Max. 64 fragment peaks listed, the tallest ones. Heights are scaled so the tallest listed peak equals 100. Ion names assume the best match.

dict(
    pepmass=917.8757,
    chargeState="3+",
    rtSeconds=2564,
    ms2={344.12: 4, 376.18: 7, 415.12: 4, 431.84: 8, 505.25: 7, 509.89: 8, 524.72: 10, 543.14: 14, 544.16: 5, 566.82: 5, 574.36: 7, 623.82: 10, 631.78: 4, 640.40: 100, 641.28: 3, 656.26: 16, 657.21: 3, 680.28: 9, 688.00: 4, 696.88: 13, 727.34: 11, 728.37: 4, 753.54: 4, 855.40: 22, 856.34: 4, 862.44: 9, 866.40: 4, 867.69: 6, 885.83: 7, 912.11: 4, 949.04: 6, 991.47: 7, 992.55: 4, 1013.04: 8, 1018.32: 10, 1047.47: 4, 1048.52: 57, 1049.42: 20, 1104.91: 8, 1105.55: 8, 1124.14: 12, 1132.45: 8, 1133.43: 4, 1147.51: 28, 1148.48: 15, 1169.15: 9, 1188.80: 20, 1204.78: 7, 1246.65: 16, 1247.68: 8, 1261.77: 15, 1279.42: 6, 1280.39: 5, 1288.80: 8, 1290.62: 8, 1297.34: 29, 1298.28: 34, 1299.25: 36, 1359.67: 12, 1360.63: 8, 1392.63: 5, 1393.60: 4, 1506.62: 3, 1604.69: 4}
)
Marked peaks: 344.12 = b_1 | 376.18 = y_1 | 415.12 = b_2 | 431.84 = y_3 2+ | 505.25 = y_2 | 509.89 = b_7 2+ | 524.72 = y_5 2+ | 543.14 = b_3 | 544.16 = b_3 iso1 | 574.36 = y_6 2+ | 623.82 = y_7 2+ | 640.40 = b_9 2+ | 656.26 = b_4 | 657.21 = b_4 iso1 | 680.28 = y_8 2+ | 696.88 = b_10 2+ | 727.34 = b_5 | 728.37 = b_5 iso1 | 753.54 = b_11 2+ | 855.40 = b_6 | 856.34 = b_6 iso1 | 862.44 = y_3 | 867.69 = y_11 2+ | 949.04 = y_12 2+ | 991.47 = y_4 | 992.55 = y_4 iso1 | 1013.04 = y_13 2+ | 1018.32 = b_7 | 1048.52 = y_5 | 1049.42 = y_5 iso1 | 1105.55 = y_15 2+ | 1124.14 = b_16 2+ | 1132.45 = b_8 | 1133.43 = b_8 iso1 | 1147.51 = y_6 | 1148.48 = y_6 iso1 | 1169.15 = y_16 2+ | 1188.80 = b_17 2+ | 1204.78 = y_17 2+ | 1246.65 = y_7 | 1247.68 = y_7 iso1 | 1279.42 = b_9 | 1280.39 = b_9 iso1 | 1359.67 = y_8 | 1360.63 = y_8 iso1 | 1392.63 = b_10 | 1393.60 = b_10 iso1 | 1604.69 = b_12
Candidates:
* [TMT6plex]-NAQLAQYNFILVVGEK[TMT6plex]EK[TMT6plex] (0.99)
Calculated mass: 2750.5939 Da | Matched intensity: 77% | Precursor neutral mass: 2750.605 Da

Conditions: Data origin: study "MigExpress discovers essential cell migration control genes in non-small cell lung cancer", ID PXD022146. The sample under study is from Homo sapiens. The sample: material: cultured cells (cell lysate); medium: RPMI with 10% FBS. The proteins underwent trypsin digestion. The measurements used Orbitrap Fusion Lumos as the mass spectrometer and CID for fragmentation. Fragment m/z values are accurate only to about 0.5.